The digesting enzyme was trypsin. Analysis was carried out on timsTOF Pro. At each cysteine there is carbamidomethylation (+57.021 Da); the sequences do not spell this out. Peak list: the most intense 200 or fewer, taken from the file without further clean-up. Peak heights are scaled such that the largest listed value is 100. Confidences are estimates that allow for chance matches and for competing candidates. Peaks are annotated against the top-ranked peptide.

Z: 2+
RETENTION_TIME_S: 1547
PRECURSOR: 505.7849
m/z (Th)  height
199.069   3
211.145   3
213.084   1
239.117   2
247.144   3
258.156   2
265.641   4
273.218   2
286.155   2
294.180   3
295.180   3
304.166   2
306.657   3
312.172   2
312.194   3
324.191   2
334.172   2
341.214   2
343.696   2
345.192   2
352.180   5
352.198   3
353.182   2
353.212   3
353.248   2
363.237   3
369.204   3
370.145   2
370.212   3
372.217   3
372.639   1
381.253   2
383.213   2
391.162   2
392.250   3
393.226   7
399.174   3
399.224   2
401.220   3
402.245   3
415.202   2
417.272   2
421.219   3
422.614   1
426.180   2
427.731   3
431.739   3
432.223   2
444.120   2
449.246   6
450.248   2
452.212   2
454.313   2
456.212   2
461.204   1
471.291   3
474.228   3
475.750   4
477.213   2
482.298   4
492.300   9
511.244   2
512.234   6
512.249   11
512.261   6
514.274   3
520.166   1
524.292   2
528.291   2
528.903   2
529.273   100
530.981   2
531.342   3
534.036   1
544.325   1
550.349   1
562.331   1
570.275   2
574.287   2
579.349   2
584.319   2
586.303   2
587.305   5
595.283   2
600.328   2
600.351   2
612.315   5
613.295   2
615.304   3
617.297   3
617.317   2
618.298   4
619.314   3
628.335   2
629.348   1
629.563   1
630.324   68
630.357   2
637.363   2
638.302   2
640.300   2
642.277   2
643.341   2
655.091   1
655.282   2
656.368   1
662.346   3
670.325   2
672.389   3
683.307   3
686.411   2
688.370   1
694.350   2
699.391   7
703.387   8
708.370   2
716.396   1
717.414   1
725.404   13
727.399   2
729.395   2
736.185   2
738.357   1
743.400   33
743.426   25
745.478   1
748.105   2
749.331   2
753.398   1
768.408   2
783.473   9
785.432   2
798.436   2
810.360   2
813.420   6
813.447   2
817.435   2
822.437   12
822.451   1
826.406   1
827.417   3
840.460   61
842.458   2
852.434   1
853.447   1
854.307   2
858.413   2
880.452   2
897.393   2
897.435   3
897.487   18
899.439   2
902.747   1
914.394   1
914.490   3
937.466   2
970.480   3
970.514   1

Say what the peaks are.
304.166: y2
432.223: y3
529.273: y4
630.324: y5
743.400: y6
840.460: y7
897.487: y8
449.246: y8++
381.253: b4
482.298: b5
579.349: b6
286.155: y2-H2O
415.202: y3-NH3
512.249: y4-NH3
612.315: y5-H2O
613.295: y5-NH3
306.657: y5-H2O++
725.404: y6-H2O
822.437: y7-H2O
880.452: y8-NH3
363.237: b4-H2O
211.145: internal PL
312.194: internal PLT
456.212: internal TPQE

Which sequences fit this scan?
LGPLTPQER 0.99
Probable co-eluting peptide: TRSPSVANPNVAFR (3+, m/z 505.94): b2 258.156, b3 345.192, y3 393.226, y6 703.387, b8 813.420, y7 817.435